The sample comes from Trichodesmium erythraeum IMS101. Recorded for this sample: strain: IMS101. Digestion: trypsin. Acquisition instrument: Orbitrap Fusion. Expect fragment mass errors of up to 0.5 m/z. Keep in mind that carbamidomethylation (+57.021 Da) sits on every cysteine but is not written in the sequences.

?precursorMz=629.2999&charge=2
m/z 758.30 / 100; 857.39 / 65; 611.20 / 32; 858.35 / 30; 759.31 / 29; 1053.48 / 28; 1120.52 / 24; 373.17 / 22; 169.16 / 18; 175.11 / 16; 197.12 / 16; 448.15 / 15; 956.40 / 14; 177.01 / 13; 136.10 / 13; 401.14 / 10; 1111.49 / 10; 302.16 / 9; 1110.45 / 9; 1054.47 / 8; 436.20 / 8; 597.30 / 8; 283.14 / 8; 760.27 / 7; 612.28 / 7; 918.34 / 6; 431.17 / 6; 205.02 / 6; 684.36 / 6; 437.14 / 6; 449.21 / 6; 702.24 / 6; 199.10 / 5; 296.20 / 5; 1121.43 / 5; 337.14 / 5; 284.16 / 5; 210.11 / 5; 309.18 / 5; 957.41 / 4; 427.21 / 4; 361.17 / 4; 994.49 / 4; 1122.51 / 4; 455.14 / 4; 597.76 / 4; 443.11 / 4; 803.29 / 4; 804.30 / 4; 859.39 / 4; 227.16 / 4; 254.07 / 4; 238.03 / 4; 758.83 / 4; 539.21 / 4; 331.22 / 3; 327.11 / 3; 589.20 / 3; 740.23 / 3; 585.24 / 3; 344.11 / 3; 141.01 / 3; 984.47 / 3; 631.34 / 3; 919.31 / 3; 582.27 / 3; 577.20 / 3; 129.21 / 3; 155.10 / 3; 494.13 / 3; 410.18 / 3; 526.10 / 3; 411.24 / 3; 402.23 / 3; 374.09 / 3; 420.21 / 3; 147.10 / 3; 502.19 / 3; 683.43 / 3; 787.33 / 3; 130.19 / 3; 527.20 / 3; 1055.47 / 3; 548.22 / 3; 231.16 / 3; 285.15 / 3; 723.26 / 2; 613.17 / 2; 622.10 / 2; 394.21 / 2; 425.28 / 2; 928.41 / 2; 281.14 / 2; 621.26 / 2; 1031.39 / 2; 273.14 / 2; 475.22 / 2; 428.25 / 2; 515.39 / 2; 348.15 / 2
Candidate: M[+15.9949]GPVVFYSADR, very strong, 99%
Formula: C56H84N14O17S
Calculated mass: 1256.5860 Da
Precursor error: -0.6 ppm
Explained intensity: 54%
Protein: Putative iron-sulfur cluster-binding protein (Tery_0844, Q117S0)
Residues: 246-256
Organism: Trichodesmium erythraeum
Neutral mass: 1256.585 Da
Peak assignments: 758.30 = y6, 857.39 = y7, 611.20 = y5, 858.35 = y7 M+1, 1053.48 = y9, 373.17 = a4, 175.11 = y1, 448.15 = y4, 956.40 = y8, 177.01 = a2, 136.10 = imm Y, 401.14 = b4, 302.16 = b3, 1110.45 = y10, 1054.47 = y9 M+1, 612.28 = y5 M+1, 431.17 = y4-NH3, 205.02 = b2, 449.21 = y4 M+1, 957.41 = y8 M+1, 361.17 = y3, 344.11 = y3-NH3, 402.23 = b4 M+1